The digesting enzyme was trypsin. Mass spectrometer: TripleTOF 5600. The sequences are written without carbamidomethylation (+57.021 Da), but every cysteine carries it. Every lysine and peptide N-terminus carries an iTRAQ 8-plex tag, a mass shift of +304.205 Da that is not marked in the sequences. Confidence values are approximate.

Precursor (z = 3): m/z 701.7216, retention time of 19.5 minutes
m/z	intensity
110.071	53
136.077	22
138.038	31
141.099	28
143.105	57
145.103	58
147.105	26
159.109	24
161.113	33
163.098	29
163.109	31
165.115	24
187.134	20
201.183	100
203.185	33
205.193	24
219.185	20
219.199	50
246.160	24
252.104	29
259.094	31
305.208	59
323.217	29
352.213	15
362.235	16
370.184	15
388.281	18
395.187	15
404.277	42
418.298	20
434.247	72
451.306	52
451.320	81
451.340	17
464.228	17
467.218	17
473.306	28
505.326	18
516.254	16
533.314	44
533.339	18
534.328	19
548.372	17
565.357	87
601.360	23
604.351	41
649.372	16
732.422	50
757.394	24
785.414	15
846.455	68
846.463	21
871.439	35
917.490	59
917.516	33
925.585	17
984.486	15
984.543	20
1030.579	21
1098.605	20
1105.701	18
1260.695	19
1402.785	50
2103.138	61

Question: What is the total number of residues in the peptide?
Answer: Its length is 13 residues.

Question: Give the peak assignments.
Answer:
565.357: y2
451.320: y1
434.247: b1
2103.138: prec
917.490: b6
305.208: intact tag
110.071: imm(H)
732.422: b4
533.314: b2
604.351: b3
1030.579: b7
846.463: b5
505.326: a2

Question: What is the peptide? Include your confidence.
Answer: EVAQNAIEEIHNK
Conf.: 99%

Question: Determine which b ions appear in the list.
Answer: b1, b2, b3, b4, b5, b6 and b7.

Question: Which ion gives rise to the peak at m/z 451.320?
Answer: You are looking at y1 at m/z 451.320, which corresponds to the last residue (K), charge 1+.

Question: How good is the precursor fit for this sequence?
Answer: Compared with the calculated m/z (701.7267), the error amounts to -7.2 ppm.